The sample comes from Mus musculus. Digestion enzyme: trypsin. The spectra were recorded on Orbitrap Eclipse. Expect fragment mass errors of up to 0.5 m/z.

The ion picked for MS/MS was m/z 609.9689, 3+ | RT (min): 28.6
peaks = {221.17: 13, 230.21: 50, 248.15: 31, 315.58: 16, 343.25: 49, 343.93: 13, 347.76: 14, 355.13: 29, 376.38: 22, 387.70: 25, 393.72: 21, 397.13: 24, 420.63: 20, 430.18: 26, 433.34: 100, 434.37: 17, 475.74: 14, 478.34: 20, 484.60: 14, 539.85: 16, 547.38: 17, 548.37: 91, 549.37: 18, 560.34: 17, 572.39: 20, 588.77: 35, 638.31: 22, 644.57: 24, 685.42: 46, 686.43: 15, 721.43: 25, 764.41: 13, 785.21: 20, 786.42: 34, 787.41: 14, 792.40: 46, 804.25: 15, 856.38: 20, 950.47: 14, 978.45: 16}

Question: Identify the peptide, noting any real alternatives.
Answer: (tmt)-FTC(cam)M(ox)AWTHDGK(tmt)
Assignment confidence: confident

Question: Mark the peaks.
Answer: 376.38: y1, 433.34: y2, 548.37: y3, 685.42: y4, 343.25: y4^2, 786.42: y5, 393.72: y5^2, 484.60: y10^3, 478.34: b2, 638.31: b3, 856.38: b5, 572.39: b7^2, 434.37: y2 M+1, 549.37: y3 M+1, 686.43: y4 M+1, 787.41: y5 M+1

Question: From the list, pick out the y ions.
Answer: y1, y2, y3, y4, y5 and y10.

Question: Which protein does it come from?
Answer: Prolyl endopeptidase (Prep, Q9QUR6), residues 173 to 183.

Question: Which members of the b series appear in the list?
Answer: b2, b3, b5 and b7.